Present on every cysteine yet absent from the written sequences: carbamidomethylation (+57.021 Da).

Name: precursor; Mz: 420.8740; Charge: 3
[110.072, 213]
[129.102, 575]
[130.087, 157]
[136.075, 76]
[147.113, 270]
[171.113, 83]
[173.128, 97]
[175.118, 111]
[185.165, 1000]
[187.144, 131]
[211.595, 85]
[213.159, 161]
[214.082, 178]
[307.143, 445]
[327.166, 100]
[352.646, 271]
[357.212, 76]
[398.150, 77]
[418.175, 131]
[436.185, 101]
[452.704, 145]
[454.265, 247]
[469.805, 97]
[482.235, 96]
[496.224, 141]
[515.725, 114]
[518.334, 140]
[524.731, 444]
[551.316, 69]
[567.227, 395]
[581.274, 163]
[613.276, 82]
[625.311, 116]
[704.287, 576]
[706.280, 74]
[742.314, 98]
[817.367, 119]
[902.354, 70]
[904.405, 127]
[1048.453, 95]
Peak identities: 147.113 = y1, 307.143 = y2, 436.185 = y3, 567.227 = y4, 704.287 = y5, 352.646 = y5^2, 817.367 = y6, 904.405 = y7, 452.704 = y7^2, 496.224 = y8^2, 1048.453 = y9, 524.731 = y9^2, 581.274 = y10^2, 213.159 = b2, 357.212 = b4, 129.102 = y1-H2O, 130.087 = y1-NH3, 418.175 = y3-H2O, 515.725 = y9-H2O^2, 185.165 = a2, 171.113 = internal LG, 398.150 = internal HME, 110.072 = imm. H
Matches:
  VLGSSIHMECK (0.99)
PTMs: only the fixed ones
Elemental formula: C52H89N15O17S2
Theoretical neutral mass: 1259.6002 Da
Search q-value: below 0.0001
Taxon: Mus musculus
Precursor neutral mass: 1259.600 Da
Residues the ladder does not order: none

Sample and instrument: The sample derives from Mus musculus. Proteins were subjected to digestion with trypsin. Spectra were recorded on Q Exactive HF using HCD fragmentation.